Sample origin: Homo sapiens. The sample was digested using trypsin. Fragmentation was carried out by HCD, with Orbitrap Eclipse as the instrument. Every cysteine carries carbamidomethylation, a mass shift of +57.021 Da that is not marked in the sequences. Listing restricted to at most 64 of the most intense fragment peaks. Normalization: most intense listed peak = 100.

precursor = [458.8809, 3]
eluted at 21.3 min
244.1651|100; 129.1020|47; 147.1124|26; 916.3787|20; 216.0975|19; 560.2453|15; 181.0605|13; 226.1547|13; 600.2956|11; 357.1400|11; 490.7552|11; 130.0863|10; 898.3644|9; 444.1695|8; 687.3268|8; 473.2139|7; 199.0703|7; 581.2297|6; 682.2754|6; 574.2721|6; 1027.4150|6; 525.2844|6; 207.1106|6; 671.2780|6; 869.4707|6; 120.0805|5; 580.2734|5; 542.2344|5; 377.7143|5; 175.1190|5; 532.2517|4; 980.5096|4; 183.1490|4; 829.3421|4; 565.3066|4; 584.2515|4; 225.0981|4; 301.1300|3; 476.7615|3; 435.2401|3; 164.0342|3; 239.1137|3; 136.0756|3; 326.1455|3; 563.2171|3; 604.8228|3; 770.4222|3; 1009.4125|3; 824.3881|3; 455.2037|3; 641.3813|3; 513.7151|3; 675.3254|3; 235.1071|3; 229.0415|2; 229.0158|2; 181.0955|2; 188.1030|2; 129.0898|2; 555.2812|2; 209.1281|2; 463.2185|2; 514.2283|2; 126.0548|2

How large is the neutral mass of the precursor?
Result 1373.621 Da; calc: (m/z − 1.00728) × 3.

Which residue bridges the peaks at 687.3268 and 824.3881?
The spacing comes out at 137.0613. That corresponds to histidine (H), residue mass 137.0589.

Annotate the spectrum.
y2	244.17
y1-18	129.10
y1	147.11
b2	216.10
y2-18	226.15
y6	600.30
internal-PSGD	357.14
y1-17	130.09
y7	687.33
internal-SFTH	473.21
b2-17	199.07
b6-17	671.28
imm(F)	120.08
y11^2	580.27
internal-THS	326.15
y8	824.39
a2	188.10
y9^2	463.22

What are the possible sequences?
{"SQSFTHSPSGDPK": "99%"}

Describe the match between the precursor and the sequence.
m/z (calc) = 458.8810; error = -0.2 ppm.

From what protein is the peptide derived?
Centrosomal protein of 170 kDa protein B (CEP170B, Q9Y4F5), residues 419 to 431.

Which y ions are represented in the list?
y1, y2, y6, y7, y8, y9 and y11.